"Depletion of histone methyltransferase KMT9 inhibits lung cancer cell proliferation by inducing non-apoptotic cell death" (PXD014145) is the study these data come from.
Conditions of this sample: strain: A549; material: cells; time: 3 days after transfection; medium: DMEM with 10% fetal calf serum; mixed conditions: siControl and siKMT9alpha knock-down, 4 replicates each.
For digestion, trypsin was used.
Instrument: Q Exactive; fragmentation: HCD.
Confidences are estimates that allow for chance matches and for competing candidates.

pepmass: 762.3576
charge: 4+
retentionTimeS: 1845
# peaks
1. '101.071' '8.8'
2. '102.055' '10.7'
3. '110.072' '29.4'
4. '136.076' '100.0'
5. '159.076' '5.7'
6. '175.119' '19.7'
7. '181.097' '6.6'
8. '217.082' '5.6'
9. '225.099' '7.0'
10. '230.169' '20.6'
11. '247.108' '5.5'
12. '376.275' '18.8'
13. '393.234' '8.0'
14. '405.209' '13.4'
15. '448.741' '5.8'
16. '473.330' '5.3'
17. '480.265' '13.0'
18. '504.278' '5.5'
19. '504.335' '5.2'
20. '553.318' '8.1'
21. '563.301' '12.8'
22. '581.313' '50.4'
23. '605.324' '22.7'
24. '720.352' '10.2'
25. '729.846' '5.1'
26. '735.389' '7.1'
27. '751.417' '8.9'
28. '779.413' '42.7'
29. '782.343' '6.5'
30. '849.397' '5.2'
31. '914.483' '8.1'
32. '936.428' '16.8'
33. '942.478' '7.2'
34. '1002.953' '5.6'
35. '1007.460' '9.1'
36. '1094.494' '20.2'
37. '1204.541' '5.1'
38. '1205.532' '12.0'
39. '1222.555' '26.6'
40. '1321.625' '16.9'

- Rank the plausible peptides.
  [+229.1629]-YSTPTYTGGQSESHVQSASEDTVTER (0.99)

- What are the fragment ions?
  [(101.071, "imm(Q)"), (102.055, "imm(E)"), (110.072, "imm(H)"), (136.076, "imm(Y)"), (159.076, "int TG"), (175.119, "y1"), (217.082, "int SE"), (225.099, "int SH"), (230.169, "intact tag"), (393.234, "b1"), (405.209, "y3"), (480.265, "b2"), (504.278, "y4"), (553.318, "a3"), (563.301, "b3-H2O"), (581.313, "b3"), (605.324, "y5"), (720.352, "y6"), (729.846, "y13 2+"), (751.417, "a5"), (779.413, "b5"), (849.397, "y7"), (914.483, "a6"), (936.428, "y8"), (942.478, "b6"), (1007.460, "y9"), (1094.494, "y10"), (1204.541, "y11-H2O"), (1205.532, "y11-NH3"), (1222.555, "y11"), (1321.625, "y12")]

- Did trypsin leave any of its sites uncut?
  No missed cleavages.

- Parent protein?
  tRNA (guanine(27)-N(2))-dimethyltransferase (TRMT1L, Q7Z2T5), residues 691 to 716.

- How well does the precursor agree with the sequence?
  Using the theoretical m/z of 762.3573, one obtains an error of +0.4 ppm.

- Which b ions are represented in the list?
  b1, b2, b3, b5 and b6.